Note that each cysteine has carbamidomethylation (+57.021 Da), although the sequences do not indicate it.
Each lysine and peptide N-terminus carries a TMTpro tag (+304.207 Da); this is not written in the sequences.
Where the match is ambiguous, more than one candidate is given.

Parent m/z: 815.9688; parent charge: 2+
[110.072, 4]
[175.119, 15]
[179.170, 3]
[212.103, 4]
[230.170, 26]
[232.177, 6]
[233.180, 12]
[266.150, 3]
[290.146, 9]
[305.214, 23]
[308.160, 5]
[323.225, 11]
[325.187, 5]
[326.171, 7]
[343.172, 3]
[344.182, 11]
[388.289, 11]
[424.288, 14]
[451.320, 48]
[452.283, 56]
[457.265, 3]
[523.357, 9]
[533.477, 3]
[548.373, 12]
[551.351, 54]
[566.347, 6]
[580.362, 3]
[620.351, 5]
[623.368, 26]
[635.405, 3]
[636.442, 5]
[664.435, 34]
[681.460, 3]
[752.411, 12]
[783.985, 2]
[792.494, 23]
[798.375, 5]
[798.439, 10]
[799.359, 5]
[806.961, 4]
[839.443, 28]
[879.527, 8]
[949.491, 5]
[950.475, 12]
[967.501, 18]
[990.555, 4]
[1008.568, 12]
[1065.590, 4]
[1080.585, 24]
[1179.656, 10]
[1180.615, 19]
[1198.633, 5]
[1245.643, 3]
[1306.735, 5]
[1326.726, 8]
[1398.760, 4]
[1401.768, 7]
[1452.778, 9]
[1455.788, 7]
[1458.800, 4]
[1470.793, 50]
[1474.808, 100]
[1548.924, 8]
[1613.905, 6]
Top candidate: FVIQSEGN[Deamidated]K 99%
Molecular formula: C61[13C]14H121N13[15N]4O22
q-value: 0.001
Order not shown by the fragments: none
Interpreted peaks: 451.32 (y1) | 566.35 (y2) | 623.37 (y3) | 752.41 (y4) | 839.44 (y5) | 967.50 (y6) | 1080.59 (y7) | 1179.66 (y8) | 452.28 (b1) | 551.35 (b2) | 664.44 (b3) | 792.49 (b4) | 879.53 (b5) | 1008.57 (b6) | 1065.59 (b7) | 1180.62 (b8) | 949.49 (y6-H2O) | 950.48 (y6-NH3) | 990.56 (b6-H2O) | 424.29 (a1) | 523.36 (a2) | 636.44 (a3) | 806.96 (precursor-H2O++) | 305.21 (intact tag)

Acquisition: The sample was taken from Python bivittatus. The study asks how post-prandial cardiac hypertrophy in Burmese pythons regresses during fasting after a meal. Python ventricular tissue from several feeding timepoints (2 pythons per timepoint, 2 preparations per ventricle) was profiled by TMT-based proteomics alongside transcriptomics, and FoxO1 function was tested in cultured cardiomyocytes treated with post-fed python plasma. Conditions of this sample: material: heart ventricle tissue; mixed: pooled feeding timepoints (TMT multiplex). Cleavage enzyme: trypsin. Note that the instrument was Q Exactive HF-X. Note that fragments of known charge are reported as if singly charged.